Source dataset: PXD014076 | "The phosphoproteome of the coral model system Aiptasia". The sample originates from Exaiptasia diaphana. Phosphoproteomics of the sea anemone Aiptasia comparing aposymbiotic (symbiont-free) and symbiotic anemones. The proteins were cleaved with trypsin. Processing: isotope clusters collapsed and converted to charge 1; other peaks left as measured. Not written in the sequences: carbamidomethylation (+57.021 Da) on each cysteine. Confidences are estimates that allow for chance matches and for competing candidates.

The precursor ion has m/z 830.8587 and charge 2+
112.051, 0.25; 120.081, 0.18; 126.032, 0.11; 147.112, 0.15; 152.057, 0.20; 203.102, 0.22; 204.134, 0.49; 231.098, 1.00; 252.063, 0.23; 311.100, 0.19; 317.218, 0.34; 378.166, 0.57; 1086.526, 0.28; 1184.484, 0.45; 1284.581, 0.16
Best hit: TEFVNNS(ph)DDEILGK (0.90)
Elemental formula: C67H106N17O30P
Calculated mass: 1659.7029 Da
Precursor mass error: -0.0 ppm
Intensity explained: 70%
Protein: DH domain-containing protein (A0A913X838)
Taxon: Exaiptasia diaphana
Precursor neutral mass: 1659.703 Da
Order taken from the database: T1-E2, N5-I11
Fragment ions:
Imm-F: 120.08
y1: 147.11
a2: 203.10
y2: 204.13
b2: 231.10
y3: 317.22
b3: 378.17
y10: 1184.48